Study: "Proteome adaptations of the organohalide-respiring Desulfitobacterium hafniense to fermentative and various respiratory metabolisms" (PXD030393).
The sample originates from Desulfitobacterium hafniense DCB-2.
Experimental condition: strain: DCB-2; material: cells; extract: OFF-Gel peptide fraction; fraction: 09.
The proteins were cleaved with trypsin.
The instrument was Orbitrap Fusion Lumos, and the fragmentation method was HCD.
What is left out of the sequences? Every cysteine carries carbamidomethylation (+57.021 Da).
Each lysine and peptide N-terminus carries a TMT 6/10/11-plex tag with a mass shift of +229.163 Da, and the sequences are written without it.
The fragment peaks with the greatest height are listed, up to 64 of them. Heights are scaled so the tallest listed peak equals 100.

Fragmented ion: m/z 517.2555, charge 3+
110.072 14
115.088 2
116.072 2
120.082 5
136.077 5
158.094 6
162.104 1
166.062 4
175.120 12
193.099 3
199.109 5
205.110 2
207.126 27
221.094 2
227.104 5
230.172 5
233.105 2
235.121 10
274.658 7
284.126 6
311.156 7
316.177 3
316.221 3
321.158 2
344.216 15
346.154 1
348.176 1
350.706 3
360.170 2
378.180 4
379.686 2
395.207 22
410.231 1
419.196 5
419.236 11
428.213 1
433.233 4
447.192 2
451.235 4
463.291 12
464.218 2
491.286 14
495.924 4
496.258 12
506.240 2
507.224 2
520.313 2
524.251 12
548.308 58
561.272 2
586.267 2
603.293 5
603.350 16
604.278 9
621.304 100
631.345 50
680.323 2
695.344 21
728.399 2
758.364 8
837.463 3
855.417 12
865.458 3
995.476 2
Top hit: NFGM[+15.9949]PHPEGYR
Conf.: 99%
Modifications: oxidation on M4; Molecular formula: C66[13C]4H101N18[15N]O19S; Calculated mass: 1548.7346 Da; Error: +6.5 ppm; Species: Desulfitobacterium hafniense; Observed mass: 1548.745 Da; Stretches of unproven order: G9-Y10
Explained peaks: immonium H 110.07, immonium F 120.08, immonium Y 136.08, y1-NH3+ 158.09, y1+ 175.12, int GY-CO 193.10, int PE-CO 199.11, int PH-CO 207.13, int GY 221.09, int PE 227.10, tag ion 230.17, int PH 235.12, int PEG 284.13, y5++ 311.16, a1+ 316.22, y2-NH3+ 321.16, b1+ 344.22, y3-NH3+ 378.18, y6++ 379.69, y3+ 395.21, y7++ 428.21, int PEGY 447.19, a2+ 463.29, b2+ 491.29, p-CH4SO+++ 495.92, y4-H2O+ 506.24, y4-NH3+ 507.22, a3+ 520.31, y4+ 524.25, b3+ 548.31, y5-H2O+ 603.29, y5-NH3+ 604.28, y5+ 621.30, b4-CH4SO+ 631.35, b4+ 695.34, b5-CH4SO+ 728.40, y6+ 758.36, y7+ 855.42, b6-CH4SO+ 865.46, y9-CH4SO+ 995.48